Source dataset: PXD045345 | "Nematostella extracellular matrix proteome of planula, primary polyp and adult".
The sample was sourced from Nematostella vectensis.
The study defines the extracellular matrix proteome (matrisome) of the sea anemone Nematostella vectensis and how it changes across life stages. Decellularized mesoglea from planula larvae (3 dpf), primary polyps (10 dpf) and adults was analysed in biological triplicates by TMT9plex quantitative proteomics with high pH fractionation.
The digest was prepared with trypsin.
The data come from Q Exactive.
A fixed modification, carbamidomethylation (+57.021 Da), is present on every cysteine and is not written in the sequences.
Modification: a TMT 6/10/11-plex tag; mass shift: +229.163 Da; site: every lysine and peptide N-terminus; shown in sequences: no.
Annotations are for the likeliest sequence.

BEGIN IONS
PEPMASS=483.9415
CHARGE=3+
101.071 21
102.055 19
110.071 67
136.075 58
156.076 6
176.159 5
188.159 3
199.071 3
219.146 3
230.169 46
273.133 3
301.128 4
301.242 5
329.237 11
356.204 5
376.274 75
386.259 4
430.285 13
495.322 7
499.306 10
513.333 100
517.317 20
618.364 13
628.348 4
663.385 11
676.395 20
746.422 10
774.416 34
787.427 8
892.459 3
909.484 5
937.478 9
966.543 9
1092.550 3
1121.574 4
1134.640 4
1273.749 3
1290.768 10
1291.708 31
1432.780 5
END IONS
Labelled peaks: 513.33 -> y2; 376.27 -> y1; 110.07 -> imm(H); 136.08 -> imm(Y); 230.17 -> whole tag; 774.42 -> b5; 101.07 -> imm(Q); 676.40 -> y3; 517.32 -> b3; 102.06 -> imm(E); 430.29 -> b2; 329.24 -> b1; 746.42 -> a5; 499.31 -> b3-H2O; 937.48 -> b6; 787.43 -> y4-NH3; 495.32 -> y2-H2O; 301.24 -> a1; 909.48 -> a6; 301.13 -> YH internal; 628.35 -> b4-H2O; 1121.57 -> y7; 273.13 -> YH-CO internal
Top hit: VTSEQYHK 99%
Modified residues: only the fixed ones | Molecular formula: C59[13C]8H106N14[15N]2O19 | Calculated mass: 1448.8029 Da | Matched intensity: 82% | Cleavages seen: 6 of 7 | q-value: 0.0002 | Precursor neutral mass: 1448.803 Da | Order not shown by the fragments: E4-Q5